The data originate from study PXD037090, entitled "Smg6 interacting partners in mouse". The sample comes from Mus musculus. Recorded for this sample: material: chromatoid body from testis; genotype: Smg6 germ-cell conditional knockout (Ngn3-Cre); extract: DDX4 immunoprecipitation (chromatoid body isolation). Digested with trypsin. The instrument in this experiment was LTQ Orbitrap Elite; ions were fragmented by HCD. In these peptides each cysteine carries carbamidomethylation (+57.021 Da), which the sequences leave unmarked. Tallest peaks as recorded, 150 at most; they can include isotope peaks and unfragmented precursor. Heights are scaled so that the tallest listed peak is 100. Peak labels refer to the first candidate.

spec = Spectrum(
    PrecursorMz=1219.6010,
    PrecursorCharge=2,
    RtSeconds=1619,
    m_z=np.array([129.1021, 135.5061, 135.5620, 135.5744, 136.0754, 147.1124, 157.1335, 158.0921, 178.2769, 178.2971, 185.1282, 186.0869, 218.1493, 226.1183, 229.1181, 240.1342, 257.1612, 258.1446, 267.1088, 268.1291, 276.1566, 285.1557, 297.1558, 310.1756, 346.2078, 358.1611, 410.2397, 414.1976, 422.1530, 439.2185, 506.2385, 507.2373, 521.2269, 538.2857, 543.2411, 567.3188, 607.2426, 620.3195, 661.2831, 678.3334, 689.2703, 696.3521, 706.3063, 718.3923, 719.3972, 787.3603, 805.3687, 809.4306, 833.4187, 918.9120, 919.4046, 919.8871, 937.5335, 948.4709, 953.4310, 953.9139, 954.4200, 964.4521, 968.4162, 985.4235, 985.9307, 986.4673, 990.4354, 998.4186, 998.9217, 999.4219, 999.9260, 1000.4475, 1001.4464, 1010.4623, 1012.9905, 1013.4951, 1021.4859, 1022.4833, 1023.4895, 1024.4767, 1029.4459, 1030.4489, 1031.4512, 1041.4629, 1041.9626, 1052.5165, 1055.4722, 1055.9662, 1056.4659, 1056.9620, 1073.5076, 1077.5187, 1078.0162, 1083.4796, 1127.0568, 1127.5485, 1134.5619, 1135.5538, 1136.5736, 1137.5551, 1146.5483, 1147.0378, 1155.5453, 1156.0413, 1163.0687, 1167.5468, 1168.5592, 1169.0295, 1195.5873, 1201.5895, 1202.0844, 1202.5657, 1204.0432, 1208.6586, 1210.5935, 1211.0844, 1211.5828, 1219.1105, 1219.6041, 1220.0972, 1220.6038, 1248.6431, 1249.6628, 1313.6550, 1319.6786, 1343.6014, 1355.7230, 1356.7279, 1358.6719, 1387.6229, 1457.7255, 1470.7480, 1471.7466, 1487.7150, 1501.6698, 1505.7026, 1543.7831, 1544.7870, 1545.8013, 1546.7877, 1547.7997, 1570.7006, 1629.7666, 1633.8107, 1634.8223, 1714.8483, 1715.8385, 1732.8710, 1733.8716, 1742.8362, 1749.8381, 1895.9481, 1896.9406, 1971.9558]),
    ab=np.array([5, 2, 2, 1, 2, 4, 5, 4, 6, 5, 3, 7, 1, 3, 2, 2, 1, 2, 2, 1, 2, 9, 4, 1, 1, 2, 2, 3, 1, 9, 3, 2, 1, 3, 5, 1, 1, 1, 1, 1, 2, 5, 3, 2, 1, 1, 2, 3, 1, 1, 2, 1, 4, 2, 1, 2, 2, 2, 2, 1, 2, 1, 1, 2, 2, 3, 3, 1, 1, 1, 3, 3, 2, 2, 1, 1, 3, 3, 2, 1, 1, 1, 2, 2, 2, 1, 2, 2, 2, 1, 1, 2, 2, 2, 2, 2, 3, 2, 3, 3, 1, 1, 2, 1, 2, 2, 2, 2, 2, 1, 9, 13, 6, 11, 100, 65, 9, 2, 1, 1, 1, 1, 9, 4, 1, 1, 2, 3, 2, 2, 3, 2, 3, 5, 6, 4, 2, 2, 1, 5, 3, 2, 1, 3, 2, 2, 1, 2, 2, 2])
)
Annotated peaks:
129.1021	y1-H2O
136.0754	immonium Y
147.1124	y1
158.0921	a2
186.0869	b2
229.1181	internal VE
257.1612	a3
258.1446	y2-H2O
268.1291	b3-NH3
276.1566	y2
285.1557	b3
358.1611	internal VEE
414.1976	b4
422.1530	internal EEY
439.2185	y3
521.2269	internal VEEY
538.2857	y4
543.2411	b5
678.3334	y6-H2O
689.2703	b6-NH3
696.3521	y6
706.3063	b6
787.3603	b7-H2O
805.3687	b7
809.4306	y7
937.5335	y8
948.4709	y15++
968.4162	b8
1012.9905	y16++
1013.4951	y16++ 13C
1055.4722	a9
1073.5076	b18-NH3++
1077.5187	y17++
1078.0162	y17++ 13C
1083.4796	b9
1127.0568	y18++
1127.5485	y18++ 13C
1137.5551	b19-H2O++
1146.5483	b19++
1208.6586	y10
1210.5935	parent-H2O++
1355.7230	y11
1356.7279	y11 13C
1470.7480	y12
1471.7466	y12 13C
1501.6698	b12
1629.7666	b13
1633.8107	y13
1634.8223	y13 13C
1714.8483	y14-H2O
1715.8385	y14-H2O 13C
1732.8710	y14
1733.8716	y14 13C
1742.8362	b14
1895.9481	y15
1896.9406	y15 13C
ID: NAVEEYVYDFRDKLGTVYEK 99%
Precursor error: +3.0 ppm
Share of listed intensity explained: 30%
Bond coverage: 16 of 19
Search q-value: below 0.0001
Protein's organism: Mus musculus
Stretches of unproven order: N1-A2, R11-D12, G15-T16